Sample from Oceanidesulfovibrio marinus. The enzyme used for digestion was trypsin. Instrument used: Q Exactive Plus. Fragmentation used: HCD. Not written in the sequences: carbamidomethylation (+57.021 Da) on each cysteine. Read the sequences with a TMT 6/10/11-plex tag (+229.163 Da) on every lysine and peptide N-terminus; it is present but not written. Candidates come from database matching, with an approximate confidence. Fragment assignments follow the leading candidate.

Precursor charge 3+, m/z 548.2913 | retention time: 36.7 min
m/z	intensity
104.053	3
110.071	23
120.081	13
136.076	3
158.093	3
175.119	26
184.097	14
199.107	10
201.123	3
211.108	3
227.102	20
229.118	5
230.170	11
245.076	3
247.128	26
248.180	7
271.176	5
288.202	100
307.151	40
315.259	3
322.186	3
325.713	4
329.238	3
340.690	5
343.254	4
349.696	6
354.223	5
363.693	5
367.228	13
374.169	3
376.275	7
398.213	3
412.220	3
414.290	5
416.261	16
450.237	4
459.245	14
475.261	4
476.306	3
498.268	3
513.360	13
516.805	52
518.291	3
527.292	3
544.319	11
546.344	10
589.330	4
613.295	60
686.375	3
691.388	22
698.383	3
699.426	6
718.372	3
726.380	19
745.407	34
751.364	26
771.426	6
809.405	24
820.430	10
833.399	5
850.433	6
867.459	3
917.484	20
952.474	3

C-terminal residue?
R, arginine.

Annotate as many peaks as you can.
175.119,y1
288.202,y2
416.261,y4
544.319,y5
691.388,y6
820.430,y7
917.484,y8
459.245,y8^2+
367.228,b1
498.268,b2
613.295,b3
307.151,b3^2+
726.380,b4
363.693,b4^2+
412.220,b5^2+
952.474,b6
158.093,y1-NH3
271.176,y2-NH3
527.292,y5-NH3
450.237,y8-H2O^2+
698.383,a4
199.107,internal PE-CO
201.123,internal DI-CO
227.102,internal PE
229.118,internal DI
374.169,internal PEF
104.053,Imm-M
110.071,Imm-H
120.081,Imm-F
230.170,whole tag

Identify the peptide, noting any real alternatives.
HMDIPEFQGALR (secure)

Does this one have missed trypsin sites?
Zero.

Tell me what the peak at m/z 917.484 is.
The ion at m/z 917.484 is y8, corresponding to the last 8 residues (PEFQGALR), charge 1+.

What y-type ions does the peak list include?
y1, y2, y4, y5, y6, y7 and y8.